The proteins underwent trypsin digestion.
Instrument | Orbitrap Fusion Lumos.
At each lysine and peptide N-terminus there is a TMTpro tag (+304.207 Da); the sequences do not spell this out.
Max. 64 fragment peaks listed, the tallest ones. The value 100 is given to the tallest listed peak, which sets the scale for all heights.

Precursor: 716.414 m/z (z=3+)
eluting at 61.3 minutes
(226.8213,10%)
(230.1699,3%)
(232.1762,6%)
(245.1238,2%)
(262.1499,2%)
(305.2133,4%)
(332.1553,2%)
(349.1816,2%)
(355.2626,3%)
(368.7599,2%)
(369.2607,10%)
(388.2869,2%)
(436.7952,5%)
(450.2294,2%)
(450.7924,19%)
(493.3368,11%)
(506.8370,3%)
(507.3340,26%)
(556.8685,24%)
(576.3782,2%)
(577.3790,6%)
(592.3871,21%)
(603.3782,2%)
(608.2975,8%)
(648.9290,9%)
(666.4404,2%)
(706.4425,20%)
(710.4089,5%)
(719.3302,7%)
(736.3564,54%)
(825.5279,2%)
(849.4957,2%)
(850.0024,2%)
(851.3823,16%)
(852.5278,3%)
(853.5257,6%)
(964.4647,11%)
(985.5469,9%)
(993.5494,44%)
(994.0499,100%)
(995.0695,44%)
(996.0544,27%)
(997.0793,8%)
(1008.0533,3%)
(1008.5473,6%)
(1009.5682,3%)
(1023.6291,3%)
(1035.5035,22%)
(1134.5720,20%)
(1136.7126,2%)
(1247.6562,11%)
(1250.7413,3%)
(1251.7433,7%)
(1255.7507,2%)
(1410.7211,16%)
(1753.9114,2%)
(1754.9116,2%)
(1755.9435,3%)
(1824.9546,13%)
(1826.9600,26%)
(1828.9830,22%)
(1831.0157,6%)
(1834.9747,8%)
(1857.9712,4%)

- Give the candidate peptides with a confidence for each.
  KYIVALDQGTTSSR
Match probability: 99%
Other candidates: none found

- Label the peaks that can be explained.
  736.3564 = y7; 507.3340 = b3^2; 556.8685 = b4^2; 1035.5035 = y10; 592.3871 = b5^2; 706.4425 = b7^2; 1134.5720 = y11; 450.7924 = b2^2; 851.3823 = y8; 1410.7211 = y13; 964.4647 = y9; 1247.6562 = y12; 369.2607 = b1^2; 648.9290 = b6^2; 608.2975 = y6; 719.3302 = y7-NH3; 710.4089 = precursor-H2O^3; 305.2133 = cleaved tag; 349.1816 = y3; 245.1238 = y2-NH3; 450.2294 = y4; 332.1553 = y3-NH3; 262.1499 = y2

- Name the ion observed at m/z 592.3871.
  The identity of the m/z 592.3871 peak is b5^2: the first 5 residues (KYIVA), charge 2+.